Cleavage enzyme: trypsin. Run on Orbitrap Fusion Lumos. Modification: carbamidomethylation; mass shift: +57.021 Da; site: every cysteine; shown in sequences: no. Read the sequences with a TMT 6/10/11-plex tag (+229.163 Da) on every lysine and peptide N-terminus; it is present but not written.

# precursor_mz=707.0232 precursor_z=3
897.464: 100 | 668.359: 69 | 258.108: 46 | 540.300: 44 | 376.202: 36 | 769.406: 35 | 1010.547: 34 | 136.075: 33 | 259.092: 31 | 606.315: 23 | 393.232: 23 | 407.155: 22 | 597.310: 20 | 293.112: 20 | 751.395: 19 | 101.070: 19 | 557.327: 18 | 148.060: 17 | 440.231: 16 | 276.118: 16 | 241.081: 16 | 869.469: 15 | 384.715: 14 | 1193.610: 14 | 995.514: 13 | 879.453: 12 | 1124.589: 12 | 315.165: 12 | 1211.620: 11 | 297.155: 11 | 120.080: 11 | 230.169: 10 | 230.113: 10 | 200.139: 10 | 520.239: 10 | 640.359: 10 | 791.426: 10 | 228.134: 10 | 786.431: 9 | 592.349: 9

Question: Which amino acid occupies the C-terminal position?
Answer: E = glutamate.

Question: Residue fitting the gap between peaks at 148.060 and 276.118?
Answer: gap=128.058; residue=glutamine (Q); residue mass=128.059

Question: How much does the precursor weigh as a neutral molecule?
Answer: 2118.048 Da, i.e. (m/z − 1.00728) × 3.

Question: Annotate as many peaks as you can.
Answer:
  148.060 y1+ +E
  276.118 y2+ +Q
  393.232 b1+ +Y
  540.300 b2+ +F
  668.359 b3+ +Q
  769.406 b4+ +T
  897.464 b5+ +Q
  1010.547 b6+ +I
  1124.589 b7+ +N
  1211.620 b8+ +S
  258.108 y2-H2O+
  259.092 y2-NH3+
  751.395 b4-H2O+
  879.453 b5-H2O+
  1193.610 b8-H2O+
  640.359 a3+
  869.469 a5+
  200.139 int IN-CO
  228.134 int IN
  230.113 int QT
  293.112 int YE
  297.155 int INS-H2O
  315.165 int INS
  407.155 int YEN
  520.239 int LYEN
  101.070 Q immonium
  120.080 F immonium
  136.075 Y immonium
  230.169 whole tag

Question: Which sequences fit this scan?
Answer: YFQTQINSLYENIQE
Posterior probability: 99%
Also possible: none found

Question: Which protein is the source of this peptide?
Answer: Long-chain-fatty-acid--CoA ligase (ACSL5, A0ABI7W132), residues 722 to 736.

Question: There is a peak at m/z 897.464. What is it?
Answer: m/z 897.464 is due to b5+, that is, the first 5 residues (YFQTQ), charge 1+.